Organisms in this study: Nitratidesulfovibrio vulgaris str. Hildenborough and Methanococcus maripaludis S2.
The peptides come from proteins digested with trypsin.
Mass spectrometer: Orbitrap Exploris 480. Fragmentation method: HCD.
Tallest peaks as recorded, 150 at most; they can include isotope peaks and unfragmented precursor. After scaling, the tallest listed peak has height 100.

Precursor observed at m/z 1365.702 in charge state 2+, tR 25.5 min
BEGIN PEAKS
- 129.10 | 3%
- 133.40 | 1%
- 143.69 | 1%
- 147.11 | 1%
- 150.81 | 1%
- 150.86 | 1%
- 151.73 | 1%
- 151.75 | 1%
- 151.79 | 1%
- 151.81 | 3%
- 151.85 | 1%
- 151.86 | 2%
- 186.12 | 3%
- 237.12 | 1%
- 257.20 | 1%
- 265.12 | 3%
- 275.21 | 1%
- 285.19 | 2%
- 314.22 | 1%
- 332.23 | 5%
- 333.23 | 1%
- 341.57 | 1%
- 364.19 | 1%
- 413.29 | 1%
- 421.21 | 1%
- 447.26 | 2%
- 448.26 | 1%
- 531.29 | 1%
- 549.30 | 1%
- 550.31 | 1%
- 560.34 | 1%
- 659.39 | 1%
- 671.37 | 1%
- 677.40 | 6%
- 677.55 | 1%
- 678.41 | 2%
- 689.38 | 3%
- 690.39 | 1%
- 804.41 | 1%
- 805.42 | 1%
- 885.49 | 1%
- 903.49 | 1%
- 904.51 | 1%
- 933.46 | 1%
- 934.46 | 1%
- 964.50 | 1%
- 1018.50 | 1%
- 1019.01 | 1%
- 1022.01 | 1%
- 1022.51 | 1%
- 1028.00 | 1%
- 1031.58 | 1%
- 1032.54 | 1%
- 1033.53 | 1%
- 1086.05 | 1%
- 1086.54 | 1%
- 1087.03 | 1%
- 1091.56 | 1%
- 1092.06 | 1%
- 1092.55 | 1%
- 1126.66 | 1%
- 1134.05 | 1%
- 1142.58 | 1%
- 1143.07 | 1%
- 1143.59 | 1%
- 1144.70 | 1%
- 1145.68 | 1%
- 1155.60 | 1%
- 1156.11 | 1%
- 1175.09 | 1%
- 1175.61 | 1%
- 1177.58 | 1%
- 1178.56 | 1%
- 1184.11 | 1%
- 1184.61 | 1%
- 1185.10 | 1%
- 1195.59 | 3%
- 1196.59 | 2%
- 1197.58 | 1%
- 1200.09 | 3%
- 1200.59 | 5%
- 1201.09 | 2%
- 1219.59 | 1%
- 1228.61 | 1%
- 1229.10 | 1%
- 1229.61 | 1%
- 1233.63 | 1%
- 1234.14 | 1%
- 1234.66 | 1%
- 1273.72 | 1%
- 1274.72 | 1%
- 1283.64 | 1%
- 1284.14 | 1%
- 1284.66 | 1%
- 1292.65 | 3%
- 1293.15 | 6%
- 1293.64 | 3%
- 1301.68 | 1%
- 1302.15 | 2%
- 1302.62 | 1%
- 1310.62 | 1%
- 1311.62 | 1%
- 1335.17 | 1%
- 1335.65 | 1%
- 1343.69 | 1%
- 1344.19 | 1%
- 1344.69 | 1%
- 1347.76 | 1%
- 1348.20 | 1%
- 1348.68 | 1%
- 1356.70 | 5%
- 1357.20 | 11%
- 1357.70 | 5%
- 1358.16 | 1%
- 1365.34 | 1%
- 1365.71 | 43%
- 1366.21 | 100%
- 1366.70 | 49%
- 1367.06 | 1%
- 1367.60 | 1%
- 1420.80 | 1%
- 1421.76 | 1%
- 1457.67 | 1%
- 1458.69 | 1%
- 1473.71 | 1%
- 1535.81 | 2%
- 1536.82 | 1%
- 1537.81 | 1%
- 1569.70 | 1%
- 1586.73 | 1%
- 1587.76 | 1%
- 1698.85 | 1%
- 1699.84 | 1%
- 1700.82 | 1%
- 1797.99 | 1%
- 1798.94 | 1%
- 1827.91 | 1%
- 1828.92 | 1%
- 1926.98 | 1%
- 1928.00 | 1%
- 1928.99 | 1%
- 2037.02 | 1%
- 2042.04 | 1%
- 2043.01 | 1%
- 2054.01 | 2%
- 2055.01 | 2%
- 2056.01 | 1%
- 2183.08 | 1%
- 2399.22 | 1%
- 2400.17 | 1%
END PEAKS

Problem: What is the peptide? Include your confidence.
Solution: TYVGKKPEKLEFDYVEDEIDGKK
Match confidence: very strong

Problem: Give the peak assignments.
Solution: 129.10 y1-H2O; 147.11 y1; 186.12 int GK; 237.12 a2; 257.20 y2-H2O; 265.12 b2; 275.21 y2; 285.19 int VGK; 314.22 y3-H2O; 332.23 y3; 333.23 y3 isotope; 364.19 b3; 413.29 int VGKK; 421.21 b4; 447.26 y4; 448.26 int YVGK; 531.29 b5-H2O; 549.30 b5; 550.31 b5 isotope; 560.34 y5; 659.39 b6-H2O; 671.37 y6-H2O; 677.40 b6; 678.41 b6 isotope; 689.38 y6; 690.39 y6 isotope; 804.41 y7; 805.42 y7 isotope; 885.49 b8-H2O; 903.49 b8; 933.46 y8; 934.46 y8 isotope; 1018.50 y17-H2O 2+; 1031.58 b9; 1086.05 b18 2+; 1086.54 b18 2+ isotope; 1087.03 b18 2+ 2nd isotope; 1091.56 y18 2+; 1092.06 y18 2+ isotope; 1092.55 y18 2+ 2nd isotope; 1126.66 b10-H2O; 1134.05 b19-NH3 2+; 1142.58 b19 2+; 1143.07 b19 2+ isotope; 1155.60 y19 2+; 1156.11 y19 2+ isotope; 1175.09 y20-H2O 2+; 1175.61 y20-NH3 2+; 1177.58 y10-H2O; 1178.56 y10-NH3; 1184.11 y20 2+; 1184.61 y20 2+ isotope; 1195.59 y10; 1196.59 y10 isotope; 1197.58 y10 2nd isotope; 1200.09 b20 2+; 1200.59 b20 2+ isotope; 1201.09 b20 2+ 2nd isotope; 1219.59 b21-H2O 2+; 1228.61 b21 2+; 1229.10 b21 2+ isotope; 1229.61 b21 2+ 2nd isotope; 1233.63 y21 2+; 1234.14 y21 2+ isotope; 1273.72 b11; 1274.72 b11 isotope; 1283.64 b22-H2O 2+; 1284.14 b22-H2O 2+ isotope; 1292.65 b22 2+; 1293.15 b22 2+ isotope; 1293.64 b22 2+ 2nd isotope; 1310.62 y11; 1311.62 y11 isotope; 1356.70 precursor-H2O 2+; 1357.20 precursor-NH3 2+; 1357.70 precursor-NH3 2+ isotope; 1365.71 precursor 2+; 1366.21 precursor 2+ isotope; 1366.70 precursor 2+ 2nd isotope; 1420.80 b12; 1457.67 y12; 1458.69 y12 isotope; 1535.81 b13; 1536.82 b13 isotope; 1537.81 b13 2nd isotope; 1569.70 y13-NH3; 1586.73 y13; 1698.85 b14; 1827.91 y15; 1828.92 y15 isotope; 1926.98 b16; 2042.04 b17; 2054.01 y17; 2055.01 y17 isotope; 2056.01 y17 2nd isotope